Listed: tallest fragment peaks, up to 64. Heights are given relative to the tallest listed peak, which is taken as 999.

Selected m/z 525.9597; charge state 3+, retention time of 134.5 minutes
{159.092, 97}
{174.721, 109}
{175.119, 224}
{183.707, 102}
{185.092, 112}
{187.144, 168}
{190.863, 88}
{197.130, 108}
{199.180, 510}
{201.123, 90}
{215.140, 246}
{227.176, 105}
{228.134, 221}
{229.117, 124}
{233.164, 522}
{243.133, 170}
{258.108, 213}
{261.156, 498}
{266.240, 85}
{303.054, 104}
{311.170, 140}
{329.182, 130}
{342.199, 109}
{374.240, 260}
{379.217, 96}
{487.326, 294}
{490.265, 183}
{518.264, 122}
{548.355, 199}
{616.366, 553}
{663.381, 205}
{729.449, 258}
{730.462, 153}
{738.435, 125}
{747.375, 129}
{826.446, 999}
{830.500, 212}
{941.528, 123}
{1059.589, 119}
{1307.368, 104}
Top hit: FIEGAVETLELLNK - 99%
Modifications: none; Chemical formula: C72H118N16O23; Theoretical neutral mass: 1574.8556 Da; Precursor error: +1.1 ppm; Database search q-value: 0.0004; From protein: Sulfur oxygenase reductase (sor, O66762); Species: Aquifex aeolicus; Observed mass: 1574.857 Da
Annotated peaks: 374.240 -> y_3; 487.326 -> y_4; 616.366 -> y_5; 729.449 -> y_6; 830.500 -> y_7; 261.156 -> b_2; 518.264 -> b_5; 941.528 -> y_8-18; 233.164 -> a_2; 490.265 -> a_5; 228.134 -> int(GAV); 258.108 -> int(EGA)

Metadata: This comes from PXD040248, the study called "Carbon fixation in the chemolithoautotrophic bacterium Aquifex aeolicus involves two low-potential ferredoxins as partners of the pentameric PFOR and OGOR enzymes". The sample was sourced from Aquifex aeolicus. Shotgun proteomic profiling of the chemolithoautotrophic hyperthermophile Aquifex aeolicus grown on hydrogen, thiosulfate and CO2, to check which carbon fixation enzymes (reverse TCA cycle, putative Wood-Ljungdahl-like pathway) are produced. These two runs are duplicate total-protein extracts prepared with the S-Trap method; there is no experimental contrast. Recorded for this sample: strain: VF5; material: cells; medium: SME mineral medium with H2/CO2 and thiosulfate; time: late exponential phase; extract: soluble fraction. Digest: trypsin. The peptide ions were fragmented by HCD; the mass spectrometer was Q Exactive.